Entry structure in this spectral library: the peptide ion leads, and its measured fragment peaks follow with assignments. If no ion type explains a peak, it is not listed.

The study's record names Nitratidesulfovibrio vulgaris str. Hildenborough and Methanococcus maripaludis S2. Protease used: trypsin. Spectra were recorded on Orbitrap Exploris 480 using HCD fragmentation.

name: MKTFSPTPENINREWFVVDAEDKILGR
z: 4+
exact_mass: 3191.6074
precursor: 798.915
peak_list:
- mass: 1343.19
  int: 201
  assignment: "y23^2"
- mass: 1299.69
  int: 386
  assignment: "y22^2"
- mass: 1251.16
  int: 114
  assignment: "y21^2"
- mass: 1214.68
  int: 147
  assignment: "y11"
- mass: 1200.63
  int: 914
  assignment: "y20^2"
- mass: 1115.61
  int: 378
  assignment: "y10"
- mass: 1087.59
  int: 131
  assignment: "y18^2"
- mass: 1039.51
  int: 211
  assignment: "b17^2"
- mass: 1016.54
  int: 517
  assignment: "y9"
- mass: 989.99
  int: 179
  assignment: "b16^2"
- mass: 978.50
  int: 588
  assignment: "y25^3"
- mass: 944.82
  int: 295
  assignment: "y24^3"
- mass: 916.45
  int: 151
  assignment: "b15^2"
- mass: 901.51
  int: 294
  assignment: "y8"
- mass: 895.80
  int: 689
  assignment: "y23^3"
- mass: 866.79
  int: 999
  assignment: "y22^3"
- mass: 834.44
  int: 129
  assignment: "y21^3"
- mass: 830.48
  int: 177
  assignment: "y7"
- mass: 800.75
  int: 591
  assignment: "y20^3"
- mass: 794.66
  int: 423
  assignment: "precursor-17^4"
- mass: 794.41
  int: 282
  assignment: "precursor-18^4"
- mass: 766.40
  int: 281
  assignment: "y26^4 iso1"
- mass: 766.15
  int: 210
  assignment: "y26^4"
- mass: 701.43
  int: 177
  assignment: "y6"
- mass: 595.29
  int: 195
  assignment: "b5"
- mass: 586.41
  int: 234
  assignment: "y5"
- mass: 558.31
  int: 135
  assignment: "y10^2"
- mass: 508.78
  int: 148
  assignment: "y9^2"
- mass: 458.31
  int: 259
  assignment: "y4"
- mass: 451.26
  int: 364
  assignment: "y8^2"
- mass: 361.19
  int: 301
  assignment: "b3"
- mass: 345.22
  int: 146
  assignment: "y3"
- mass: 336.16
  int: 135
  assignment: "internal TFS"
- mass: 260.14
  int: 666
  assignment: "b2"
- mass: 249.12
  int: 200
  assignment: "internal TF"
- mass: 221.13
  int: 265
  assignment: "internal TF-28"
- mass: 199.11
  int: 197
  assignment: "internal PT"
- mass: 175.12
  int: 136
  assignment: "y1"
- mass: 171.11
  int: 181
  assignment: "internal LG"
- mass: 159.09
  int: 116
  assignment: "Imm-W"
- mass: 120.08
  int: 251
  assignment: "Imm-F"
- mass: 104.05
  int: 209
  assignment: "Imm-M"
ID confidence: almost certain